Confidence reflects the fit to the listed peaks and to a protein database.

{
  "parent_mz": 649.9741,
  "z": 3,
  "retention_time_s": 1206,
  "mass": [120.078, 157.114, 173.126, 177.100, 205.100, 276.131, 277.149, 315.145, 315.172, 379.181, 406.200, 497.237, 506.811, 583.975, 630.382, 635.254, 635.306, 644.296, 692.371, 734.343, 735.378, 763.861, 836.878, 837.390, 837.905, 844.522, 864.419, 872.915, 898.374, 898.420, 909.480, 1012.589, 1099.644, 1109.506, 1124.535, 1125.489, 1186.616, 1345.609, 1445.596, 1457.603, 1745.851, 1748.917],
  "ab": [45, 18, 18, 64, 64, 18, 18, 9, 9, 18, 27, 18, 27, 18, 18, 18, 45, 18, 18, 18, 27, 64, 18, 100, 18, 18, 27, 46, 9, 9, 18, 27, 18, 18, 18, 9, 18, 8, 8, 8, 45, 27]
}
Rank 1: GFAFTDGKDQFVTQDSGK - high, 90%
Chemical formula: C86H126N22O30
Calculated monoisotopic mass: 1946.9010 Da
Precursor mass error: -0.3 ppm
Bonds covered: 6 of 17
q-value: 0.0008
Residues whose order the peaks leave open: G1-F2, F4-K8, D9-V12, T13-Q14, D15-S16, G17-K18
Peaks accounted for: 120.078 imm(F), 177.100 a2, 205.100 b2, 276.131 b3, 406.200 y4, 635.306 y6, 644.296 precursor-NH3+++, 864.419 y8-NH3, 872.915 b16++, 1124.535 y10

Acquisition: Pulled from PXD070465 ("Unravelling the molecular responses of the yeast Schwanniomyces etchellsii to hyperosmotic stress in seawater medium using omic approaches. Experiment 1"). Sample conditions: organism: Schwanniomyces etchellsii; strain: CECT 11406; material: yeast cells. Proteins were proteolysed with trypsin. The data come from TripleTOF 6600+.